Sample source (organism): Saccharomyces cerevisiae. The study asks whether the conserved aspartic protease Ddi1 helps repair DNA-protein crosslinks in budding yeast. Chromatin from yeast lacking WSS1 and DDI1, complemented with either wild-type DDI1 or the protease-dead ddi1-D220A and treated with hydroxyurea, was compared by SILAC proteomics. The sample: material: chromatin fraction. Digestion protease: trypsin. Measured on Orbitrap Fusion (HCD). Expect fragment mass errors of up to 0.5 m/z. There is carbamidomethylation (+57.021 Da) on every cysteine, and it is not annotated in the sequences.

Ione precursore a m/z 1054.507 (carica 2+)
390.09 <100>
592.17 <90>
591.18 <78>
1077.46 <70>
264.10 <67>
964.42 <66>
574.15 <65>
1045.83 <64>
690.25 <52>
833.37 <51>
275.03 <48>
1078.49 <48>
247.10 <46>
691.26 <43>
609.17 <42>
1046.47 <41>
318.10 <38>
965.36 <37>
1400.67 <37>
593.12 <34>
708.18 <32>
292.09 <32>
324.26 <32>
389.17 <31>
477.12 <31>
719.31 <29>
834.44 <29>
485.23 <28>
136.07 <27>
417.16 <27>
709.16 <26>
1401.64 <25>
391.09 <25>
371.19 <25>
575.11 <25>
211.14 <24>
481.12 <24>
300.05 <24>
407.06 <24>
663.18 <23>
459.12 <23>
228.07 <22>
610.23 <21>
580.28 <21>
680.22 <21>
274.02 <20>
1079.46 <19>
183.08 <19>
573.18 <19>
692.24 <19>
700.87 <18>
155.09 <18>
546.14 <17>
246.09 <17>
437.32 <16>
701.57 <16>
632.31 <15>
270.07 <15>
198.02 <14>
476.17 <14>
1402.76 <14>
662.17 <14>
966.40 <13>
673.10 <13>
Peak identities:
mz,ion
155.09,y1 +K[Label:13C(6)15N(2)]
270.07,y2 +D
371.19,y3 +T
485.23,y4 +N
632.31,y5 +F
719.31,y6 +S
833.37,y7 +N
964.42,y8 +M
1077.46,y9 +L
1400.67,y12 +PLL
700.87,y12++
292.09,b2 +QY
407.06,b3 +D
609.17,b5 +SD
708.18,b6 +V
274.02,b2-H2O
275.03,b2-NH3
389.17,b3-H2O
390.09,b3-NH3
476.17,b4-H2O
477.12,b4-NH3
591.18,b5-H2O
592.17,b5-NH3
690.25,b6-H2O
264.10,a2
680.22,a6
1045.83,precursor-H2O++
1046.47,precursor-NH3++
136.07,imm(Y)
391.09,b3-NH3 M+1
593.12,b5-NH3 M+1
610.23,b5 M+1
834.44,y7 M+1
965.36,y8 M+1
1078.49,y9 M+1
1401.64,y12 M+1
Best hit: QYDSDVPLLLMNSFNTDK[Label:13C(6)15N(2)]
Match confidence: 0.99
Modified residues: a heavy SILAC label on K18
Formula: C86[13C]6H142N20[15N]2O32S
Calculated mass: 2107.0023 Da
Bonds covered: 13 of 17
Protein match: UTP--glucose-1-phosphate uridylyltransferase (UGP1, P32861)
Organism: Saccharomyces cerevisiae
Measured neutral mass: 2106.999 Da
Order not shown by the fragments: Q1-Y2, S4-D5, P7-L9